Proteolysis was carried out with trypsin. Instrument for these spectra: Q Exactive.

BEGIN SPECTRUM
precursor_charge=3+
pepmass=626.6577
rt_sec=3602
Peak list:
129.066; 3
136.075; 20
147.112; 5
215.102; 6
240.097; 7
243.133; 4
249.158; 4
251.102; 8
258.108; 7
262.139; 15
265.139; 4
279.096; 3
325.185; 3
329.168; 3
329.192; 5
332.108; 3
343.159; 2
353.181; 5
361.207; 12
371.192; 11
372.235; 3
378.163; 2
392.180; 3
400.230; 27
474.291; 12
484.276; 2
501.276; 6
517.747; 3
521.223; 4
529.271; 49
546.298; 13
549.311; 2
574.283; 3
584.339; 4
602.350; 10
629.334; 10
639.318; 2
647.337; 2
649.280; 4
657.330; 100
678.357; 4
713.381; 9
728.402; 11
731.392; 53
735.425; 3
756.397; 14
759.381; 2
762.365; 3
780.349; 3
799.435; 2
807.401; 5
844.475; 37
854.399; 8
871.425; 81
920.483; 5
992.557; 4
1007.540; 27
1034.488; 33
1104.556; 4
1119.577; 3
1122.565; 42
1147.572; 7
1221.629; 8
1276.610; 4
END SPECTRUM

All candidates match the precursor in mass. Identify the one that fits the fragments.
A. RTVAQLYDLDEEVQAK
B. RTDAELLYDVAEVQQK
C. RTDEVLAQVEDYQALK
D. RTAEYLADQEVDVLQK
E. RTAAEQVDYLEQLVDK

RTAAEQVDYLEQLVDK, labeled E.

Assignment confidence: 0.99
Interpreted peaks: imm. Y at 136.075; y1 at 147.112; int VD at 215.102; int EQ-H2O at 240.097; int LE at 243.133; int DY-CO at 251.102; int EQ at 258.108; y2 at 262.139; b5 2+ at 265.139; int DY at 279.096; b6 2+ at 329.168; b3 at 329.192; int QVD at 343.159; int LEQ-H2O at 353.181; y3 at 361.207; int LEQ at 371.192; a4 at 372.235; int VDY at 378.163; int DYL at 392.180; b4 at 400.230; y4 at 474.291; int LEQL at 484.276; a5 at 501.276; b9 2+ at 517.747; int DYLE at 521.223; b5 at 529.271; y5-H2O at 584.339; y5 at 602.350; a6 at 629.334; b6-H2O at 639.318; b6 at 657.330; y6-H2O at 713.381; a7 at 728.402; y6 at 731.392; b7 at 756.397; b13 2+ at 759.381; y7 at 844.475; b8-NH3 at 854.399; b8 at 871.425; y8 at 1007.540; b9 at 1034.488; y9-H2O at 1104.556; a10 at 1119.577; y9 at 1122.565; b10 at 1147.572; y10 at 1221.629; b11 at 1276.610